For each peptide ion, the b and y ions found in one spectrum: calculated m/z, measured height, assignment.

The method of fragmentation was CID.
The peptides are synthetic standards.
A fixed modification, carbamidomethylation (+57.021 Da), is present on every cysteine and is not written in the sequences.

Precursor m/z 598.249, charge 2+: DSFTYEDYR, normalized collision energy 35
175.119 Th / 3 y1
203.066 Th / 6 b2
291.630 Th / 1 y4²⁺
338.182 Th / 35 y2
350.135 Th / 11 b3
373.161 Th / 1 y5²⁺
423.685 Th / 5 y6²⁺
451.182 Th / 46 b4
453.209 Th / 22 y3
497.219 Th / 70 y7²⁺
540.735 Th / 4 y8²⁺
582.252 Th / 69 y4
614.246 Th / 9 b5
743.288 Th / 11 b6
745.315 Th / 100 y5
846.363 Th / 100 y6
858.315 Th / 16 b7
993.431 Th / 28 y7
1021.379 Th / 6 b8
1080.463 Th / 1 y8

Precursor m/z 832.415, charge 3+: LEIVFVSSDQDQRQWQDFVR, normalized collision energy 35
243.134 Th / 4 b2
274.187 Th / 1 y2
332.674 Th / 1 y5²⁺
356.218 Th / 7 b3
421.256 Th / 2 y3
425.714 Th / 1 y6²⁺
455.286 Th / 6 b4
536.283 Th / 3 y4
567.794 Th / 3 y8²⁺
602.355 Th / 7 b5
631.823 Th / 4 y9²⁺
664.341 Th / 3 y5
689.337 Th / 5 y10²⁺
701.423 Th / 12 b6
753.366 Th / 6 y11²⁺
759.383 Th / 3 b13²⁺
788.455 Th / 6 b7
810.879 Th / 13 y12²⁺
823.413 Th / 4 b14²⁺
850.421 Th / 2 y6
854.395 Th / 28 y13²⁺
875.487 Th / 1 b8
897.911 Th / 67 y14²⁺
916.452 Th / 3 b15²⁺
978.479 Th / 1 y7
980.482 Th / 1 b16²⁺
990.514 Th / 1 b9
1020.980 Th / 100 y16²⁺
1037.995 Th / 1 b17²⁺
1111.529 Th / 1 b18²⁺
1118.573 Th / 3 b10
1134.580 Th / 1 y8
1161.063 Th / 1 b19²⁺
1191.577 Th / 3 y19²⁺
1233.600 Th / 1 b11
1262.639 Th / 1 y9
1361.658 Th / 1 b12
1377.666 Th / 1 y10
1517.759 Th / 1 b13
1620.751 Th / 1 y12
1645.818 Th / 1 b14

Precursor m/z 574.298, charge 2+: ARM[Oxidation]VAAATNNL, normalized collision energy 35
228.146 Th / 4 b2
246.145 Th / 14 y2
344.184 Th / 2 b7²⁺
360.188 Th / 15 y3
375.181 Th / 3 b3
394.708 Th / 4 b8²⁺
451.729 Th / 8 b9²⁺
461.235 Th / 51 y4
474.249 Th / 21 b4
508.751 Th / 89 b10²⁺
532.273 Th / 40 y5
545.286 Th / 51 b5
603.310 Th / 26 y6
616.324 Th / 76 b6
674.347 Th / 11 y7
687.361 Th / 100 b7
773.415 Th / 2 y8
788.408 Th / 39 b8
902.451 Th / 28 b9
920.451 Th / 2 y9
1016.494 Th / 2 b10

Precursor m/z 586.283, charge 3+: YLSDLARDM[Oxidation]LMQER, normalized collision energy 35
175.119 Th / 1 y1
277.155 Th / 8 b2
282.134 Th / 1 y4²⁺
304.162 Th / 1 y2
338.676 Th / 1 y5²⁺
364.187 Th / 1 b3
410.222 Th / 1 b7²⁺
412.194 Th / 1 y6²⁺
432.220 Th / 1 y3
469.707 Th / 1 y7²⁺
479.214 Th / 2 b4
541.253 Th / 3 b9²⁺
547.758 Th / 5 y8²⁺
563.261 Th / 3 y4
583.276 Th / 1 y9²⁺
592.298 Th / 1 b5
639.818 Th / 5 y10²⁺
663.315 Th / 3 b11²⁺
663.335 Th / 3 b6
676.345 Th / 1 y5
697.332 Th / 5 y11²⁺
727.344 Th / 1 b12²⁺
740.848 Th / 100 y12²⁺
791.866 Th / 1 b13²⁺
797.390 Th / 5 y13²⁺
819.436 Th / 1 b7
823.380 Th / 1 y6
934.463 Th / 1 b8
938.407 Th / 1 y7
1081.498 Th / 1 b9
1194.582 Th / 1 b10
1325.623 Th / 1 b11
1480.688 Th / 1 y12

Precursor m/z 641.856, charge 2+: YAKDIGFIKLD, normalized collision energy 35
235.108 Th / 5 b2
247.129 Th / 9 y2
296.160 Th / 1 b5²⁺
318.192 Th / 3 y5²⁺
363.203 Th / 5 b3
375.224 Th / 28 y3
398.205 Th / 1 b7²⁺
403.245 Th / 1 y7²⁺
454.747 Th / 1 b8²⁺
478.230 Th / 26 b4
488.308 Th / 12 y4
518.795 Th / 7 b9²⁺
524.805 Th / 57 y9²⁺
560.324 Th / 13 y10²⁺
575.337 Th / 100 b10²⁺
591.314 Th / 29 b5
635.376 Th / 2 y5
648.335 Th / 2 b6
692.398 Th / 38 y6
795.404 Th / 18 b7
805.482 Th / 27 y7
908.488 Th / 58 b8
920.509 Th / 29 y8
1036.583 Th / 27 b9
1048.604 Th / 10 y9
1119.641 Th / 1 y10
1149.667 Th / 1 b10

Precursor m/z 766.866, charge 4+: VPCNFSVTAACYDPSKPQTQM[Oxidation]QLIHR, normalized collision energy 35
222.806 Th / 1 y5³⁺
312.178 Th / 5 y2
314.504 Th / 1 y7³⁺
348.187 Th / 1 y8³⁺
357.159 Th / 3 b3
390.873 Th / 1 y9³⁺
407.224 Th / 2 y6²⁺
423.224 Th / 2 y10³⁺
425.262 Th / 6 y3
471.202 Th / 2 b4
471.253 Th / 2 y7²⁺
521.777 Th / 6 y8²⁺
527.284 Th / 18 y13³⁺
538.346 Th / 4 y4
565.626 Th / 4 y14³⁺
618.270 Th / 6 b5
634.332 Th / 8 y10²⁺
666.405 Th / 7 y5
673.324 Th / 22 y16³⁺
697.003 Th / 12 y17³⁺
698.380 Th / 8 y11²⁺
705.302 Th / 10 b6
720.682 Th / 12 y18³⁺
754.365 Th / 18 y19³⁺
787.388 Th / 5 y20³⁺
790.422 Th / 100 y13²⁺
804.371 Th / 9 b7
813.440 Th / 8 y6
847.936 Th / 41 y14²⁺
865.421 Th / 7 y22³⁺
899.400 Th / 7 b16²⁺
903.435 Th / 5 y23³⁺
905.419 Th / 8 b8
929.467 Th / 53 y15²⁺
941.499 Th / 6 y7
956.779 Th / 23 y24³⁺
964.116 Th / 4 b25³⁺
976.456 Th / 10 b9
1009.483 Th / 35 y16²⁺
1011.956 Th / 3 b18²⁺
1042.546 Th / 3 y8
1045.001 Th / 21 y17²⁺
1047.493 Th / 16 b10
1062.480 Th / 3 b19²⁺
1080.520 Th / 7 y18²⁺
1126.509 Th / 2 b20²⁺
1131.044 Th / 3 y19²⁺
1170.605 Th / 2 y9
1180.578 Th / 1 y20²⁺
1207.523 Th / 5 b11
1224.094 Th / 1 y21²⁺
1264.056 Th / 1 b22²⁺
1267.658 Th / 5 y10
1297.628 Th / 1 y22²⁺
1320.598 Th / 1 b23²⁺
1354.650 Th / 1 y23²⁺
1370.587 Th / 1 b12
1377.140 Th / 1 b24²⁺
1395.753 Th / 1 y11
1434.665 Th / 1 y24²⁺
1445.670 Th / 1 b25²⁺
1485.614 Th / 4 b13
1579.837 Th / 1 y13
1669.698 Th / 1 b15

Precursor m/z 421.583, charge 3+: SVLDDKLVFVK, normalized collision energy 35
147.113 Th / 1 y1
187.108 Th / 8 b2
197.128 Th / 1 y3²⁺
246.181 Th / 1 y2
300.192 Th / 1 b3
303.205 Th / 1 y5²⁺
329.674 Th / 1 b6²⁺
367.252 Th / 1 y6²⁺
386.216 Th / 1 b7²⁺
393.250 Th / 2 y3
415.219 Th / 1 b4
424.766 Th / 1 y7²⁺
435.750 Th / 1 b8²⁺
482.279 Th / 3 y8²⁺
492.318 Th / 1 y4
509.284 Th / 1 b9²⁺
530.246 Th / 1 b5
538.821 Th / 100 y9²⁺
558.819 Th / 1 b10²⁺
588.355 Th / 1 y10²⁺
605.402 Th / 1 y5
658.341 Th / 1 b6
733.497 Th / 1 y6
771.425 Th / 1 b7
848.524 Th / 1 y7
870.493 Th / 1 b8
963.551 Th / 1 y8
1017.562 Th / 1 b9

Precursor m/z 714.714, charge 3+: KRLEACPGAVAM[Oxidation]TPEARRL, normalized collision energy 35
258.174 Th / 42 y4²⁺
285.203 Th / 13 b2
288.203 Th / 7 y2
371.222 Th / 24 y6²⁺
398.287 Th / 7 b3
421.746 Th / 12 y7²⁺
428.229 Th / 5 b7²⁺
444.304 Th / 6 y3
492.258 Th / 35 b9²⁺
495.263 Th / 8 y8²⁺
515.341 Th / 17 y4
527.330 Th / 44 b4
541.792 Th / 34 b10²⁺
577.311 Th / 39 b11²⁺
580.316 Th / 12 y10²⁺
598.367 Th / 17 b5
644.346 Th / 20 y12²⁺
644.384 Th / 20 y5
650.829 Th / 58 b12²⁺
701.352 Th / 21 b13²⁺
741.437 Th / 18 y6
749.879 Th / 3 b14²⁺
758.398 Th / 8 b6
772.887 Th / 5 y14²⁺
808.406 Th / 74 y15²⁺
814.400 Th / 15 b15²⁺
842.484 Th / 15 y7
855.451 Th / 4 b7
872.927 Th / 28 y16²⁺
912.472 Th / 10 b8
927.969 Th / 14 b17²⁺
929.469 Th / 100 y17²⁺
983.509 Th / 28 b9
989.520 Th / 4 y8
1007.520 Th / 14 y18²⁺
1060.557 Th / 5 y9
1082.578 Th / 15 b10
1153.615 Th / 9 b11
1159.625 Th / 2 y10
1287.684 Th / 1 y12
1300.650 Th / 6 b12
1384.737 Th / 1 y13
1401.698 Th / 1 b13
1627.793 Th / 8 b15

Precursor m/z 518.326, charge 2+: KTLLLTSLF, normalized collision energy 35
166.086 Th / 18 y1
230.150 Th / 1 b2
279.170 Th / 16 y2
285.205 Th / 1 b5²⁺
335.729 Th / 1 b6²⁺
343.234 Th / 4 b3
366.202 Th / 12 y3
379.245 Th / 2 b7²⁺
435.787 Th / 14 b8²⁺
456.318 Th / 24 b4
467.250 Th / 86 y4
569.402 Th / 100 b5
580.334 Th / 20 y5
670.450 Th / 24 b6
693.418 Th / 6 y6
757.482 Th / 13 b7
806.502 Th / 1 y7
870.566 Th / 56 b8
907.550 Th / 1 y8

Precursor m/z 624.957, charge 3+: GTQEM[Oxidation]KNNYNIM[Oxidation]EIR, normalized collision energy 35
175.119 Th / 1 y1
209.126 Th / 1 y3²⁺
282.644 Th / 1 y4²⁺
287.135 Th / 2 b3
288.203 Th / 14 y2
339.186 Th / 8 y5²⁺
396.208 Th / 11 y6²⁺
403.179 Th / 2 b7²⁺
416.178 Th / 5 b4
417.246 Th / 17 y3
460.201 Th / 10 b8²⁺
477.739 Th / 17 y7²⁺
534.761 Th / 9 y8²⁺
541.732 Th / 75 b9²⁺
563.213 Th / 8 b5
564.281 Th / 69 y4
591.782 Th / 4 y9²⁺
598.754 Th / 46 b10²⁺
655.296 Th / 44 b11²⁺
655.830 Th / 44 y10²⁺
677.365 Th / 44 y5
691.308 Th / 2 b6
728.813 Th / 17 b12²⁺
729.347 Th / 17 y11²⁺
791.408 Th / 100 y6
793.869 Th / 43 y12²⁺
805.351 Th / 5 b7
849.877 Th / 18 b14²⁺
857.898 Th / 22 y13²⁺
908.422 Th / 1 y14²⁺
919.394 Th / 8 b8
954.471 Th / 12 y7
1068.514 Th / 1 y8
1082.457 Th / 3 b9
1182.557 Th / 1 y9
1196.500 Th / 2 b10
1309.584 Th / 1 b11
1310.652 Th / 1 y10

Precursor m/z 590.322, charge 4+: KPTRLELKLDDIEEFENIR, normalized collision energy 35
175.119 Th / 7 y1
199.467 Th / 3 b5³⁺
226.155 Th / 3 b2
242.156 Th / 3 b4²⁺
242.482 Th / 3 b6³⁺
266.148 Th / 3 y4²⁺
280.176 Th / 2 b7³⁺
288.203 Th / 17 y2
322.875 Th / 2 b8³⁺
327.203 Th / 2 b3
339.682 Th / 20 y5²⁺
360.569 Th / 5 b9³⁺
363.219 Th / 4 b6²⁺
398.912 Th / 5 b10³⁺
402.246 Th / 40 y3
404.203 Th / 11 y6²⁺
419.761 Th / 7 b7²⁺
437.254 Th / 15 b11³⁺
468.725 Th / 9 y7²⁺
474.949 Th / 32 b12³⁺
483.304 Th / 9 b4
507.591 Th / 9 y12³⁺
525.267 Th / 13 y8²⁺
531.289 Th / 76 y4
540.350 Th / 24 b9²⁺
545.286 Th / 13 y13³⁺
560.977 Th / 100 b14³⁺
596.388 Th / 5 b5
640.294 Th / 9 y10²⁺
653.014 Th / 34 b16³⁺
655.377 Th / 36 b11²⁺
678.029 Th / 96 y16³⁺
678.357 Th / 96 y5
696.836 Th / 14 y11²⁺
711.711 Th / 58 y17³⁺
711.919 Th / 58 b12²⁺
725.430 Th / 13 b6
728.723 Th / 19 b18³⁺
744.062 Th / 37 y18³⁺
776.441 Th / 62 b13²⁺
807.400 Th / 79 y6
817.425 Th / 6 y13²⁺
838.515 Th / 10 b7
840.962 Th / 66 b14²⁺
914.496 Th / 10 b15²⁺
936.442 Th / 24 y7
938.489 Th / 6 y15²⁺
966.609 Th / 1 b8
979.017 Th / 3 b16²⁺
1016.539 Th / 2 y16²⁺
1036.039 Th / 3 b17²⁺
1049.526 Th / 4 y8
1092.581 Th / 1 b18²⁺
1115.589 Th / 1 y18²⁺
1164.553 Th / 1 y9
1194.720 Th / 1 b10
1279.580 Th / 1 y10
1309.747 Th / 1 b11
1392.664 Th / 1 y11
1422.832 Th / 1 b12

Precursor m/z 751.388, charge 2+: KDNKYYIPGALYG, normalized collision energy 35
239.103 Th / 2 y2
244.129 Th / 1 b2
352.187 Th / 1 y3
358.172 Th / 1 b3
423.224 Th / 1 y4
480.245 Th / 1 y5
486.267 Th / 4 b4
511.769 Th / 1 b8²⁺
540.280 Th / 1 b9²⁺
572.805 Th / 1 y10²⁺
575.798 Th / 19 b10²⁺
577.298 Th / 91 y6
632.340 Th / 58 b11²⁺
649.330 Th / 3 b5
687.340 Th / 1 y12²⁺
690.382 Th / 13 y7
713.872 Th / 72 b12²⁺
812.394 Th / 10 b6
853.445 Th / 2 y8
925.478 Th / 100 b7
1016.509 Th / 2 y9
1022.531 Th / 2 b8
1079.552 Th / 1 b9
1144.604 Th / 1 y10
1150.589 Th / 9 b10
1258.647 Th / 3 y11
1263.673 Th / 7 b11
1373.674 Th / 3 y12